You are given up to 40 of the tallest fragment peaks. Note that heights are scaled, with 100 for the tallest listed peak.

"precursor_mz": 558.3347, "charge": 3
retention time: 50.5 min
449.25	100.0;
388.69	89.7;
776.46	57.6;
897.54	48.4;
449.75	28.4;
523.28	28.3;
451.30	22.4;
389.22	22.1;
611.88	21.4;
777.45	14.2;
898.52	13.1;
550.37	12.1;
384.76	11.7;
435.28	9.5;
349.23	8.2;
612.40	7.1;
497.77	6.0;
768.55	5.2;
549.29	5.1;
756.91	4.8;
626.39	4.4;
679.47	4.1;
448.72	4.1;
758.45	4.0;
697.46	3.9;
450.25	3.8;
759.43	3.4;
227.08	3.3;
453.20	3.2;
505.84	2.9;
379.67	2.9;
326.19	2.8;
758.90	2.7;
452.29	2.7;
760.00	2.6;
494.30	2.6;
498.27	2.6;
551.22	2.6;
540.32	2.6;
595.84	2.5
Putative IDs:
#1 (tmtpro)-HAIAAEPEVK(tmtpro) | 0.99
PTMs: a TMTpro tag on the N-terminus and a TMTpro tag on K10
Molecular formula: C63[13C]14H127N15[15N]4O21
Calculated monoisotopic mass: 1671.9805 Da
Error: +1.1 ppm
Explained intensity: 74%
Cleavages seen: 7 of 9
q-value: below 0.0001
Precursor neutral mass: 1671.982 Da
Stretches of unproven order: H1-I3
Matched peaks: y1 = 451.30 | y2 = 550.37 | y4 = 776.46 | y4(2+) = 388.69 | y5(2+) = 453.20 | b3 = 626.39 | b4 = 697.46 | b4(2+) = 349.23 | b5 = 768.55 | b5(2+) = 384.76 | b6 = 897.54 | b6(2+) = 449.25 | b7(2+) = 497.77 | b9(2+) = 611.88 | y4-18 = 758.45 | y1+i = 452.29 | y2+i = 551.22 | y4+i = 777.45 | b6+i = 898.52

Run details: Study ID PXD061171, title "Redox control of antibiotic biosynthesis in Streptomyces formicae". The biological source of the sample is Streptomyces formicae. Conditions of this sample: material: whole-cell biomass; medium: SFM agar; time: 5 days growth. The protein sample was treated with trypsin for digestion. The measurements used Orbitrap Eclipse as the mass spectrometer and CID for fragmentation. The fragment scans are low resolution (about ±0.5 m/z).